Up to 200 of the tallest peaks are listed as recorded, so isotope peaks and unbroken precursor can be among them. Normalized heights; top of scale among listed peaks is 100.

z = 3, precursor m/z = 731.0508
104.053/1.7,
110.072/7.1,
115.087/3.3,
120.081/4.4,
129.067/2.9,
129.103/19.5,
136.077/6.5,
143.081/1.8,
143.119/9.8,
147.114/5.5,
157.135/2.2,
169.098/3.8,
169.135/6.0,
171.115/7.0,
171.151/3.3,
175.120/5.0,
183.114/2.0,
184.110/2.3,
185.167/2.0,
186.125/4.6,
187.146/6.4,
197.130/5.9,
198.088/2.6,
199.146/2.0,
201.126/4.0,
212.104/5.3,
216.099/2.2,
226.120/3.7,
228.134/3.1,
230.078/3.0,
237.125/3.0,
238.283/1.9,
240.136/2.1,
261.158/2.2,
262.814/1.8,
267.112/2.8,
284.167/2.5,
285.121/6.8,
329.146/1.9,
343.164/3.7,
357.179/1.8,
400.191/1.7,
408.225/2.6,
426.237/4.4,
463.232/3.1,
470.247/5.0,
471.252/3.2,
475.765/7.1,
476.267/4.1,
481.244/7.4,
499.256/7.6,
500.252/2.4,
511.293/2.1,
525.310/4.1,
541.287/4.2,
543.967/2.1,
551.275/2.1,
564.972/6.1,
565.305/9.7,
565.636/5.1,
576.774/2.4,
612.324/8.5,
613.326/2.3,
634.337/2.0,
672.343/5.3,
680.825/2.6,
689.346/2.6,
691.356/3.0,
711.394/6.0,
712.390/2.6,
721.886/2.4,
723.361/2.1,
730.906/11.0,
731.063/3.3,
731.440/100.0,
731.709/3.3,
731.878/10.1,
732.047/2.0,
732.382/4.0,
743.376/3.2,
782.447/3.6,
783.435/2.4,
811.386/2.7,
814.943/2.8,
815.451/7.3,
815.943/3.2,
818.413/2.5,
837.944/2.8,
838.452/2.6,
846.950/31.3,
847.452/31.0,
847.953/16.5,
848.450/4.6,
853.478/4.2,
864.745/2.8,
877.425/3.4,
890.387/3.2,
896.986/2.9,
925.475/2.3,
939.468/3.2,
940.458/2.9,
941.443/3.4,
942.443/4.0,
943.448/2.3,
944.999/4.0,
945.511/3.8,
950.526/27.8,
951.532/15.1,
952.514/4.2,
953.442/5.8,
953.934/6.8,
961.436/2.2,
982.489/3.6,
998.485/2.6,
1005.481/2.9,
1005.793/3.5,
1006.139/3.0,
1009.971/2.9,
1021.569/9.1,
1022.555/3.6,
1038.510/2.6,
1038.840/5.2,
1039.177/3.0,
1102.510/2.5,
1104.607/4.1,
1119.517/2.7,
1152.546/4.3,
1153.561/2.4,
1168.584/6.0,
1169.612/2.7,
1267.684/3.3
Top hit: AGSSPVPAGSLVM[Oxidation]APAAVAAHTGR
Match confidence: firm, 99%
Competing matches: none
Modified residues: oxidation on M13; Elemental formula: C93H155N29O30S; Monoisotopic mass: 2190.1215 Da; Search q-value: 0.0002; Protein: Uncharacterized protein (C3Y92_18290, A0A4P6HSB6); Measured neutral mass: 2190.131 Da; Residues the ladder does not order: A1-G2, S4-P5, P7-L11, H21-G23
Ions assigned:
* 104.053 = imm. M
* 110.072 = imm. H
* 129.067 = b2
* 175.120 = y1
* 198.088 = b3-H2O
* 216.099 = b3
* 226.120 = int. PAG
* 240.136 = int. APA
* 285.121 = b4-H2O
* 329.146 = int. GSSP
* 400.191 = b5
* 426.237 = int. PAGSL
* 470.247 = y4
* 471.252 = y4 isotope
* 475.765 = y10++
* 476.267 = y10++ isotope
* 481.244 = b6-H2O
* 499.256 = b6
* 525.310 = int. PAGSLV
* 541.287 = y5
* 612.324 = y6
* 613.326 = y6 isotope
* 634.337 = y13++
* 711.394 = y7
* 837.944 = y18-H2O++
* 838.452 = y18-H2O++ isotope
* 846.950 = y18++
* 847.452 = y18++ isotope
* 847.953 = y18++ 2nd isotope
* 848.450 = y18++ 3rd isotope
* 853.478 = y9
* 950.526 = y10
* 951.532 = y10 isotope
* 1021.569 = y11
* 1168.584 = y12

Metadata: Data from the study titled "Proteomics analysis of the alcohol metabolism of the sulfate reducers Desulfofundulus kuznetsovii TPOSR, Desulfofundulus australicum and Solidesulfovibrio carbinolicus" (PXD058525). Experimental condition: material: cells; genotype: wild type; treatment: electron donor: methanol; dose: 20 mM; medium: sulfate basal medium with cobalt and vitamin B12; time: mid-exponential phase. Protein digestion was performed with trypsin. MS2 spectra: HCD, acquired on Orbitrap Exploris 480.